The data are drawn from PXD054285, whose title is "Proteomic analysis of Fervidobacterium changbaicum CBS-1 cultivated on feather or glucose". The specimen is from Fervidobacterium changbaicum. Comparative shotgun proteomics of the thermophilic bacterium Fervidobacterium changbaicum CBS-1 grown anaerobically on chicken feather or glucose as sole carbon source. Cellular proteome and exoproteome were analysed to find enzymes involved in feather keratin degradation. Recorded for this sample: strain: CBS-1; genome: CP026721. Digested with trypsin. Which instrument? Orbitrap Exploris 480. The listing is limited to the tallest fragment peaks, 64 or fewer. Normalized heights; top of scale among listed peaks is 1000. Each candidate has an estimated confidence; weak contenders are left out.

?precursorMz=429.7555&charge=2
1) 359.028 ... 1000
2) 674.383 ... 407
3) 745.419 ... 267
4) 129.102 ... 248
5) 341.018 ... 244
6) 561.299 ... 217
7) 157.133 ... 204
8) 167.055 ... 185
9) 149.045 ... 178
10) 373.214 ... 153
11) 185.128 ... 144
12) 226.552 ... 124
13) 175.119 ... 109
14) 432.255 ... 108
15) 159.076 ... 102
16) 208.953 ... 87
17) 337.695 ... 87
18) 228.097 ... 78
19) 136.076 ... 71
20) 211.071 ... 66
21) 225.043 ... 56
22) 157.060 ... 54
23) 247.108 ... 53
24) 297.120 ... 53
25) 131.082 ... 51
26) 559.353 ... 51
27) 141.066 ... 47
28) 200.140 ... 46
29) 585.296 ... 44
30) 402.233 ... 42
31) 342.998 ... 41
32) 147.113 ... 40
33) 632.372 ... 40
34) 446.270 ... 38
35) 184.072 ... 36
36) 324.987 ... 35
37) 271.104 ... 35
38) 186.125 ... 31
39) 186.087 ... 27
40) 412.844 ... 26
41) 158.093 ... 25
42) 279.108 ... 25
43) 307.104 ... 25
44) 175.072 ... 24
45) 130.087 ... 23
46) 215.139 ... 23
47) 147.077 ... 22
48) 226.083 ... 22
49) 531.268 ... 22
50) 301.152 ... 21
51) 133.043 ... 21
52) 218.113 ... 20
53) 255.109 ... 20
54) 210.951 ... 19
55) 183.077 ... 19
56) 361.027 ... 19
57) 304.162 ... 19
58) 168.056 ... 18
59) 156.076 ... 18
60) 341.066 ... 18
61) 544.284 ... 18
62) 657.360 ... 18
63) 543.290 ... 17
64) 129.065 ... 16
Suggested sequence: IAIEKER
Estimated probability: 99%
Next best: n/a
Modified residues: none | Molecular formula: C37H67N11O12 | Precursor mass error: -0.7 ppm | Matched intensity: 33% | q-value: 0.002 | Protein's organism: Fervidobacterium changbaicum | Precursor neutral mass: 857.496 Da | Residues whose order the peaks leave open: none
Fragment annotation:
y1 175.119
y2 304.162
y3 432.255
y4 561.299
y5 674.383
y5++ 337.695
y6 745.419
y6++ 373.214
b2 185.128
y1-NH3 158.093
y4-H2O 543.290
y5-NH3 657.360
a2 157.133